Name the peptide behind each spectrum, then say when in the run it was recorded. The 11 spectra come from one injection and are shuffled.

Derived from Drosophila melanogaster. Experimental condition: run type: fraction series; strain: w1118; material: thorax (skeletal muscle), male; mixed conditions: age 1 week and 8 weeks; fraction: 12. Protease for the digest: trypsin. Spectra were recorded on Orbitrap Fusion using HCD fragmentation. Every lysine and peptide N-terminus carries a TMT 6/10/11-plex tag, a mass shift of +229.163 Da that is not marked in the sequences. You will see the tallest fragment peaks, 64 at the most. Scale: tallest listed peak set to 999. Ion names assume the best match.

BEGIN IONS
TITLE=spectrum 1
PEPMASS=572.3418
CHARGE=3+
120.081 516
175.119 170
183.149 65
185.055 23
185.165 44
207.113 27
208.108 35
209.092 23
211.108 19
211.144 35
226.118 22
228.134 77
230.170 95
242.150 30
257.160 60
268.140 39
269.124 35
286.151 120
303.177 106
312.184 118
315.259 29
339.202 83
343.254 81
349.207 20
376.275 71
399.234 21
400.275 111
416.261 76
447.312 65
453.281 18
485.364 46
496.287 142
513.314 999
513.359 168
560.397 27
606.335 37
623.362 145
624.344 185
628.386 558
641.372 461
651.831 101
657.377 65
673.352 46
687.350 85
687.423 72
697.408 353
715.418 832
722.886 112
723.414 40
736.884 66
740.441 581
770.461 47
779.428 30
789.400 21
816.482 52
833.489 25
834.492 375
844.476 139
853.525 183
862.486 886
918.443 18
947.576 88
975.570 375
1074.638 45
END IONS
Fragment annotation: {"y4": 513.314, "b6": 862.486, "b5": 715.418, "y6": 740.441, "b4": 628.386, "imm. F": 120.081, "y5": 641.372, "a6": 834.492, "b7": 975.570, "b5-H2O": 697.408, "y5-NH3": 624.344, "y7": 853.525, "y1": 175.119, "b3": 513.359, "y4-NH3": 496.287, "b6-H2O": 844.476, "y2-NH3": 286.151, "b2": 400.275, "y2": 303.177, "whole tag": 230.170, "a7": 947.576, "internal QPI": 339.202, "b1": 343.254, "internal VQ": 228.134, "y3": 416.261, "a5": 687.423, "internal PI-CO": 183.149, "y4^2": 257.160, "a3": 485.364, "b8": 1074.638, "y6-NH3": 723.414, "internal PI": 211.144, "internal IQ": 242.150, "a1": 315.259, "internal QP": 226.118, "y3-NH3": 399.234}
Peptide call: LGIDSFLVQPIQR
Posterior probability: 99%
tR = 113.6 min

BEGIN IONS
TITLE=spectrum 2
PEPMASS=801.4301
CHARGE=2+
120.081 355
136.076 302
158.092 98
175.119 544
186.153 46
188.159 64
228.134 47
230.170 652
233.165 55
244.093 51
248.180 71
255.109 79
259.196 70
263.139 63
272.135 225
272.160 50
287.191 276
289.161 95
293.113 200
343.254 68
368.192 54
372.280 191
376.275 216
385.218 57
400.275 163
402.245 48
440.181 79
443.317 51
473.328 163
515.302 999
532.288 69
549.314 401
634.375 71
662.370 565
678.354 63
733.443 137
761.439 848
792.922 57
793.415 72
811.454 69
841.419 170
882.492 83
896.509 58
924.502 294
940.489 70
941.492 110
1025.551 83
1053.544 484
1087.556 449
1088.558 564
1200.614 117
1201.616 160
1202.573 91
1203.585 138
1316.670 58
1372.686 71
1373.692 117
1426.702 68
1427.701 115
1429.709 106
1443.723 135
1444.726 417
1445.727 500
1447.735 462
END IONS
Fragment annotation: {"b3": 515.302, "b5": 761.439, "whole tag": 230.170, "b4": 662.370, "y8+i": 1088.558, "y1": 175.119, "b7": 1053.544, "y8": 1087.556, "y4": 549.314, "imm. F": 120.081, "imm. Y": 136.076, "b6": 924.502, "b1": 287.191, "y2-NH3": 272.135, "internal YE": 293.113, "a2": 372.280, "y6": 841.419, "b2": 400.275, "b8+i": 1201.616, "a5": 733.443, "b8": 1200.614, "y1-NH3": 158.092, "y2": 289.161, "y9": 1202.573, "a7": 1025.551, "internal YEF": 440.181, "a4": 634.375, "a1": 259.196, "y7": 940.489, "y4-NH3": 532.288, "internal VY": 263.139, "y5": 678.354, "a6": 896.509, "prec-NH3^2": 792.922, "y3-NH3": 385.218, "y3": 402.245, "internal LN": 228.134}
Peptide call: GLDFVYEFLNR
Posterior probability: 99%
tR = 136.4 min

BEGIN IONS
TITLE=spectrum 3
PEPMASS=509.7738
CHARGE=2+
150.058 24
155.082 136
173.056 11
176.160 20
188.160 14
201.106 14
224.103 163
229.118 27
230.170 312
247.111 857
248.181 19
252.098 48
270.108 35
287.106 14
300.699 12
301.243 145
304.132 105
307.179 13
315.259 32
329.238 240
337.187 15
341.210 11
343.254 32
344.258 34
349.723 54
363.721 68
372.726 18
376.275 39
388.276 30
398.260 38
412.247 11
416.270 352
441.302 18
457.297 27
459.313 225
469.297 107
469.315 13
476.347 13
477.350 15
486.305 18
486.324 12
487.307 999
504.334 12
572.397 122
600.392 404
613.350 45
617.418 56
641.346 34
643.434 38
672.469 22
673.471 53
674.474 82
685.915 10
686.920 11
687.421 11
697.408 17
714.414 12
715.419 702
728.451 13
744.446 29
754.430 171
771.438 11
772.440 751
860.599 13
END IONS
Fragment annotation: {"b3": 487.307, "y2": 247.111, "b6": 772.440, "b5": 715.419, "b4": 600.392, "b2": 416.270, "whole tag": 230.170, "b1": 329.238, "a3": 459.313, "b6-H2O": 754.430, "a1": 301.243, "internal GP": 155.082, "a4": 572.397, "b3-H2O": 469.297, "y3": 304.132, "b2-H2O": 398.260, "internal DGP": 270.108, "a2": 388.276, "a6": 744.446, "internal ID": 229.118, "y1": 150.058, "b5-H2O": 697.408, "internal DG": 173.056, "a5": 687.421}
Peptide call: VSAIDGPM
Posterior probability: 99%
tR = 62.7 min

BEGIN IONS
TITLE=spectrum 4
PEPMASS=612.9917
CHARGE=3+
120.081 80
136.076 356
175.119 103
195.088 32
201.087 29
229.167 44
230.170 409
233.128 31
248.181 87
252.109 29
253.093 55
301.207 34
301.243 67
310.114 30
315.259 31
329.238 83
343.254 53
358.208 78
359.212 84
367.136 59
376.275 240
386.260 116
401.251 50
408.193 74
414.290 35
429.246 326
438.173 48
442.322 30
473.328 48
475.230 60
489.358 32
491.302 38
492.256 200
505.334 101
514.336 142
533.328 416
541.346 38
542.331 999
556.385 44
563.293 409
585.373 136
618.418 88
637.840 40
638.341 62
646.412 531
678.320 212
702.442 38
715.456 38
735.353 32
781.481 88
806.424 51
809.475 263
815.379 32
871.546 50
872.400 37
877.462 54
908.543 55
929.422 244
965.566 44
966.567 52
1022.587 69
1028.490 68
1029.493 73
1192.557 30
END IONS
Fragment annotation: {"b4": 646.412, "b3": 533.328, "y5": 563.293, "whole tag": 230.170, "imm. Y": 136.076, "b5": 809.475, "y9": 929.422, "y6": 678.320, "y4": 492.256, "b2": 386.260, "y1": 175.119, "a3": 505.334, "a4": 618.418, "a5": 781.481, "b1": 329.238, "imm. F": 120.081, "y7^2": 408.193, "y10+i": 1029.493, "b8": 1022.587, "y10": 1028.490, "a1": 301.243, "b10^2+i": 638.341, "y4-NH3": 475.230, "internal GGHD": 367.136, "b6": 908.543, "internal HD": 253.093, "b7+i": 966.567, "b7": 965.566, "b10^2": 637.840, "y8": 872.400, "internal GH": 195.088, "y7": 815.379, "internal GHD": 310.114, "internal GGH": 252.109}
Peptide call: VGFLYVGGHDAPYGR
Posterior probability: 99%
tR = 72.2 min

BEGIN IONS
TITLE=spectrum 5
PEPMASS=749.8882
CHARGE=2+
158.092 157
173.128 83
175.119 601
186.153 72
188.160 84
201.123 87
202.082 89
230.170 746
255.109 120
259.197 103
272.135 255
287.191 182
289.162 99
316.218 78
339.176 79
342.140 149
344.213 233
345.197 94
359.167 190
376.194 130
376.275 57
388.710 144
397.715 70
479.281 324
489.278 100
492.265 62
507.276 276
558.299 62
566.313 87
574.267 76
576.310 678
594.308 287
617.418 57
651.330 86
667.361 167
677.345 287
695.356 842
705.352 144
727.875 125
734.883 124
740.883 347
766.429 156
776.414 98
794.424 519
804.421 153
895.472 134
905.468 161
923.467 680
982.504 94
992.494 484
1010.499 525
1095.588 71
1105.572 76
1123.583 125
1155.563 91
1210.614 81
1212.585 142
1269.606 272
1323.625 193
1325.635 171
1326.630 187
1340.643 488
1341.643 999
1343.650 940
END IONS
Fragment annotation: {"b5": 695.356, "whole tag": 230.170, "b7": 923.467, "y5": 576.310, "y1": 175.119, "b8": 1010.499, "b6": 794.424, "y9": 992.494, "prec-H2O^2": 740.883, "a3": 479.281, "b4": 594.308, "b5-H2O": 677.345, "b3": 507.276, "y2-NH3": 272.135, "b2": 344.213, "y3-NH3": 359.167, "b1": 287.191, "a5": 667.361, "y8": 905.468, "y1-NH3": 158.092, "a6": 766.429, "y7": 804.421, "y6": 705.352, "y11": 1212.585, "a7": 895.472, "y3": 376.194, "b9": 1123.583, "a1": 259.197, "y4": 489.278, "y2": 289.162, "b6-H2O": 776.414, "a8": 982.504, "y10": 1155.563, "internal SN": 202.082, "a4": 566.313, "internal TV": 201.123, "internal TV-CO": 173.128, "b10": 1210.614, "a2": 316.218, "b9-H2O": 1105.572, "a9": 1095.588, "y5-H2O": 558.299}
Peptide call: GGYSTVESLSNR
Posterior probability: 99%
tR = 37.7 min

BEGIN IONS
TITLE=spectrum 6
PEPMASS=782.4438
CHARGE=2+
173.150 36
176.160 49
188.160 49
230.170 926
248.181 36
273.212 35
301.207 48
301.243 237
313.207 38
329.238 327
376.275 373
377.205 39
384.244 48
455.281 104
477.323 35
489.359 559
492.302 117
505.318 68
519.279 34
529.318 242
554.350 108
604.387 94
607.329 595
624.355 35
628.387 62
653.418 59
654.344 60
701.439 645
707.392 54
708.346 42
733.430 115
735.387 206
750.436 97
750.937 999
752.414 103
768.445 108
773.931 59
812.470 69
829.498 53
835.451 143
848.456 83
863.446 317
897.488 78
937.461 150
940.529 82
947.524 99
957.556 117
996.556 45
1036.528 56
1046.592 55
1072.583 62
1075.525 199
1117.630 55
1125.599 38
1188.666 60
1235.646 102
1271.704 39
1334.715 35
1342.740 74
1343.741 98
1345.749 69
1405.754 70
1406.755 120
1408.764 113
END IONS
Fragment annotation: {"whole tag": 230.170, "y4": 701.439, "b3": 607.329, "y2": 489.359, "y1": 376.275, "b1": 329.238, "b5": 863.446, "a1": 301.243, "b4": 735.387, "b7": 1075.525, "a5": 835.451, "b2": 492.302, "y6": 957.556, "y8": 1235.646, "y3": 604.387, "y6-NH3": 940.529, "y5-NH3": 812.470, "y7": 1072.583, "prec-NH3^2": 773.931, "a4": 707.392, "y5": 829.498}
Peptide call: VYDQQPDLK
Posterior probability: 99%
Likely interfering peptide: M[Oxidation]AAVVDEVEK [z=2] - y2 505.318, b3 519.279, y4 733.430, y5 848.456, y6 947.524, y7 1046.592, y8 1117.630, y9 1188.666
tR = 47.6 min

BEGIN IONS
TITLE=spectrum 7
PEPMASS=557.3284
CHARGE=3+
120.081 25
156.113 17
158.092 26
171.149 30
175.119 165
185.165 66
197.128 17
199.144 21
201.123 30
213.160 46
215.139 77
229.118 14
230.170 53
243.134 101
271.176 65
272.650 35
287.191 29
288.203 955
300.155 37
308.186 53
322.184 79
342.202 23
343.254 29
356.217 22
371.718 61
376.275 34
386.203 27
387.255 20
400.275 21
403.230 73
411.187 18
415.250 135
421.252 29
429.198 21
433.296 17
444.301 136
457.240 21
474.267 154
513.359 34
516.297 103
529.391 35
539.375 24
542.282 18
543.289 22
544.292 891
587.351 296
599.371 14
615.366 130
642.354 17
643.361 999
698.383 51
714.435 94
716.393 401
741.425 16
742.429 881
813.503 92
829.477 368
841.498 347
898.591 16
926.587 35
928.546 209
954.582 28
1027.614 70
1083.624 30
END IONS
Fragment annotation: {"b4": 643.361, "y2": 288.203, "b3": 544.292, "b5": 742.429, "y6": 716.393, "y7": 829.477, "b6": 841.498, "y5": 587.351, "y8": 928.546, "y1": 175.119, "y4": 474.267, "b2": 415.250, "a4": 615.366, "a3": 516.297, "internal LE": 243.134, "a5": 714.435, "a6": 813.503, "internal LE-CO": 215.139, "y3": 403.230, "y9": 1027.614, "internal VL-CO": 185.165, "y2-NH3": 271.176, "whole tag": 230.170, "y6-H2O": 698.383, "internal VL": 213.160, "internal LAD": 300.155, "a7": 926.587, "b8": 1083.624, "internal EV-CO": 201.123, "internal VV-CO": 171.149, "b1": 287.191, "b7": 954.582, "y3-NH3": 386.203, "y1-NH3": 158.092, "internal VLE": 342.202, "internal LEL": 356.217, "internal VV": 199.144, "y4-NH3": 457.240, "internal ELAD": 429.198, "a2": 387.255, "internal EV": 229.118}
Peptide call: GQEVVVLELADIR
Posterior probability: 99%
tR = 109.4 min

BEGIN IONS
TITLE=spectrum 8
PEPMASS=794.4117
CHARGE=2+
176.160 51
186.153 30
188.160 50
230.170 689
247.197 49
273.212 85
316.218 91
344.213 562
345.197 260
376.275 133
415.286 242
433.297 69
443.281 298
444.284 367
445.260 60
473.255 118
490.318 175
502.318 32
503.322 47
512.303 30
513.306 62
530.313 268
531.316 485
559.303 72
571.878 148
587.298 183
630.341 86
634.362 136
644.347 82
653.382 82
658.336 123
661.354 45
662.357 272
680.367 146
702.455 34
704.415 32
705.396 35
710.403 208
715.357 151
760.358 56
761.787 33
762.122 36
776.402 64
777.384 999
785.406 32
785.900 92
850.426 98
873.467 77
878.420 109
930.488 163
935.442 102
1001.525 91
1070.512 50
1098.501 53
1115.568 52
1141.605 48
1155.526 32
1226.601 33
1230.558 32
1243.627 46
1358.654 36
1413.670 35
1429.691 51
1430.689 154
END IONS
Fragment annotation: {"whole tag": 230.170, "b1": 345.197, "y2-H2O": 415.286, "y5": 710.403, "b3": 587.298, "y3": 490.318, "y7": 930.488, "b5": 715.357, "y1": 376.275, "b4": 658.336, "b2": 473.255, "b6": 878.420, "b7": 935.442, "a6": 850.426, "prec-NH3^2": 785.900, "y8": 1001.525, "a4": 630.341, "y4": 653.382, "y6": 873.467, "a3": 559.303, "y2": 433.297, "a2": 445.260, "b8": 1098.501, "y9": 1115.568, "a8": 1070.512, "y10": 1243.627, "y10-NH3": 1226.601, "prec-H2O^2": 785.406, "b9": 1155.526}
Peptide call: DQNAGYGYGGK
Posterior probability: 99%
tR = 31.5 min

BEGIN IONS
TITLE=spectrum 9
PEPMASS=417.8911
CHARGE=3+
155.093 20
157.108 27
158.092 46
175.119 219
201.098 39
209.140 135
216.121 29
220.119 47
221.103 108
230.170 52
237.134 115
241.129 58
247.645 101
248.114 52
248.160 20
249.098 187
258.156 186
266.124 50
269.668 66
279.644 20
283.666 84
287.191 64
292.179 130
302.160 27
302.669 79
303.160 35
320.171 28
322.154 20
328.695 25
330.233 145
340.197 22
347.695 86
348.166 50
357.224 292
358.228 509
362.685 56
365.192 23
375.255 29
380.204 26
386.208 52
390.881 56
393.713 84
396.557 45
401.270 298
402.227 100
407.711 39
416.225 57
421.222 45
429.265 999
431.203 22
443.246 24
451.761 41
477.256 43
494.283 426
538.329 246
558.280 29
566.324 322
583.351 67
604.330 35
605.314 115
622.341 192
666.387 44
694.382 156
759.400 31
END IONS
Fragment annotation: {"b3": 429.265, "b2": 358.228, "y4-CH4SO": 494.283, "b4": 566.324, "a3": 401.270, "y3-CH4SO": 357.224, "a4": 538.329, "y1": 175.119, "y5-CH4SO": 622.341, "y2-CH4SO": 258.156, "b5": 694.382, "a2": 330.233, "internal HV-CO": 209.140, "internal HV": 237.134, "y4-CH4SO^2": 247.645, "b5^2": 347.695, "b4^2": 283.666, "b1": 287.191, "b6^2": 416.225, "whole tag": 230.170, "internal HQ": 266.124, "y1-NH3": 158.092, "prec-CH4SO^3": 396.557, "y3": 421.222, "a5": 666.387, "b6-NH3^2": 407.711, "y6-CH4SO": 759.400, "y4": 558.280, "y1-H2O": 157.108, "internal QHV": 365.192, "y4^2": 279.644, "y2": 322.154}
Peptide call: GAAHQHVM[Oxidation]R
Posterior probability: 99%
tR = 27.2 min

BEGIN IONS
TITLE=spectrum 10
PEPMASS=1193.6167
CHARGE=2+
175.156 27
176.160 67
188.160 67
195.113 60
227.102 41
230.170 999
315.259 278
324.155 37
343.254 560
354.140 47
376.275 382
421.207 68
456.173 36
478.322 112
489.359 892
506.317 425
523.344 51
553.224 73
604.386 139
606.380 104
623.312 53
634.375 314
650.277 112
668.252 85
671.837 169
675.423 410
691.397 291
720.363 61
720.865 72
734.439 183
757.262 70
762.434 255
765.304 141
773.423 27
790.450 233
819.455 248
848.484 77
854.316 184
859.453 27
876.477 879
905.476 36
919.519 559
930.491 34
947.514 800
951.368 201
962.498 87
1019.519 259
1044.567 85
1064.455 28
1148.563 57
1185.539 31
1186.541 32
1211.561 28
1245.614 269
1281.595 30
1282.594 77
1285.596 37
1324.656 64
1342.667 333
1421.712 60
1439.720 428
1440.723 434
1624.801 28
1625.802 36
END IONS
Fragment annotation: {"whole tag": 230.170, "y2": 489.359, "b7": 876.477, "b8": 947.514, "b1": 343.254, "a8": 919.519, "y12+i": 1440.723, "y12": 1439.720, "b2": 506.317, "y4": 675.423, "y1": 376.275, "y11": 1342.667, "b3": 634.375, "b4": 691.397, "a1": 315.259, "y10": 1245.614, "y8": 1019.519, "b5": 762.434, "b6": 819.455, "y5": 790.450, "a5": 734.439, "y11^2": 671.837, "y3": 604.386, "a2": 478.322, "a3": 606.380, "y7": 962.498, "b9": 1044.567, "a7": 848.484, "internal PPEGGD": 553.224, "y12^2+i": 720.865, "internal PPPE": 421.207, "y11-H2O": 1324.656, "y12^2": 720.363, "y12-H2O": 1421.712, "internal PP": 195.113, "y9": 1148.563, "y10^2": 623.312, "internal PE": 227.102, "internal PPE": 324.155, "y15+i": 1625.802, "y6": 905.476, "internal PEGGD": 456.173, "b8-NH3": 930.491, "y15": 1624.801, "b7-NH3": 859.453, "y5-NH3": 773.423}
Peptide call: LYQGAGGAPPPEGGDDADLK
Posterior probability: 99%
tR = 58.1 min

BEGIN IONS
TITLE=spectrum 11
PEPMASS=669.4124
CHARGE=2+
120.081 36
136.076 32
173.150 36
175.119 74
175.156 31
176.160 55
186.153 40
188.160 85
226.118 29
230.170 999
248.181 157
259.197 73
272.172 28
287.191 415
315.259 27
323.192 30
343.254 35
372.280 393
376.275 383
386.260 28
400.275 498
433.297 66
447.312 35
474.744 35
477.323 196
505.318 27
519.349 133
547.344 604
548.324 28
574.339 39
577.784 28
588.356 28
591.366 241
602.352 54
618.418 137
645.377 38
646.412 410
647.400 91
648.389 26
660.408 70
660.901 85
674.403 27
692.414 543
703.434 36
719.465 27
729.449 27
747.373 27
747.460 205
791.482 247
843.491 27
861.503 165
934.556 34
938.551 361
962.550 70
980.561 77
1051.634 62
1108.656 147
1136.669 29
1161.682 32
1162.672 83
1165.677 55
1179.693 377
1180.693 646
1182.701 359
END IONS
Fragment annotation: {"whole tag": 230.170, "b3": 547.344, "y4": 692.414, "b2": 400.275, "b1": 287.191, "b4": 646.412, "a2": 372.280, "y1": 376.275, "y6": 938.551, "y5": 791.482, "y3": 591.366, "b5": 747.460, "y2": 477.323, "b6": 861.503, "a4": 618.418, "a3": 519.349, "prec-NH3^2": 660.901, "a1": 259.197, "b7": 962.550, "prec-H2O^2": 660.408, "y7": 1051.634, "y3-NH3": 574.339, "imm. F": 120.081, "a7": 934.556, "b6-H2O": 843.491, "y4-H2O": 674.403, "b5-H2O": 729.449, "a5": 719.465}
Peptide call: GIFVTNTK
Posterior probability: 99%
tR = 61.5 min